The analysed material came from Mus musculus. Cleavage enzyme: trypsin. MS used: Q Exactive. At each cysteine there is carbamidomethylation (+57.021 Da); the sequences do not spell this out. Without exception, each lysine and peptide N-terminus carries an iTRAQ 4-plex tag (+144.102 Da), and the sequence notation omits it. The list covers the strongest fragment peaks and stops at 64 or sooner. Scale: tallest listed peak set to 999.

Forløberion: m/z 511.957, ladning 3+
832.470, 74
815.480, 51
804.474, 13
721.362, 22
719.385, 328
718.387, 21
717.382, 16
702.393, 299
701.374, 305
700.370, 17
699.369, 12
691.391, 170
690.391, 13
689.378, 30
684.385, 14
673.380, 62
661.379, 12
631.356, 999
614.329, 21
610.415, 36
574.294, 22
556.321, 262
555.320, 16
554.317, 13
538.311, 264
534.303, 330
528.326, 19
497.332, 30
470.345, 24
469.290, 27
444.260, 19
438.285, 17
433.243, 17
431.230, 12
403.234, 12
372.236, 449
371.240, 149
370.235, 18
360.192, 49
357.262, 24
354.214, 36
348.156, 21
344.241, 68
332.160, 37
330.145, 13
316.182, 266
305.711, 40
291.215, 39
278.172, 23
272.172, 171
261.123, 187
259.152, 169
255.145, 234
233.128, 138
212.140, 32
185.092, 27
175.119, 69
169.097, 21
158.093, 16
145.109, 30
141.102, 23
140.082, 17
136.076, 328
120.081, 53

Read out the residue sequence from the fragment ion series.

Neutral mass 1532.849 Da (precursor m/z 511.957, 3+).

y series, C-terminal end first, starting from the mass of water plus a proton (19.018):
y1 175.119: +156.101 = R
y2 272.172: +97.053 = P
y3 371.240: +99.068 = V
y4 534.303: +163.063 = Y
y5 631.356: +97.053 = P
y6 702.393: +71.037 = A
y7 815.480: +113.087 = L/I
Beyond the last y ion, up to the whole peptide (MH+): 718.38 = a gap, not read here

b ions read from the N-terminal end; the starting point is a proton (1.007):
b1 259.152: +258.145 = N with the terminal +144.10
b2 372.236: +113.084 = L/I
b3 469.290: +97.054 = P
b4 556.321: +87.031 = S
b5 719.385: +163.064 = Y
b6 832.470: +113.085 = L/I

Peptide match NIPSYIAPYVPR; calc. mass 1532.847 Da. Telling L from I takes more than these masses.

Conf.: 99%
Interpreted peaks: 136.076 = Imm-Y | 141.102 = int. AP-CO | 145.109 = intact tag | 158.093 = y1-NH3 | 169.097 = int. AP | 175.119 = y1 | 185.092 = int. PS | 233.128 = int. PY-CO | 255.145 = y2-NH3 | 259.152 = b1 | 261.123 = int. PY | 272.172 = y2 | 316.182 = y5²⁺ | 330.145 = int. PSY-H2O | 332.160 = int. APY | 344.241 = a2 | 348.156 = int. PSY | 354.214 = y3-NH3 | 360.192 = int. PYV | 371.240 = y3 | 372.236 = b2 | 431.230 = int. APYV | 469.290 = b3 | 528.326 = a4 | 534.303 = y4 | 538.311 = b4-H2O | 556.321 = b4 | 614.329 = y5-NH3 | 631.356 = y5 | 691.391 = a5 | 701.374 = b5-H2O | 702.393 = y6 | 719.385 = b5 | 804.474 = a6 | 815.480 = y7 | 832.470 = b6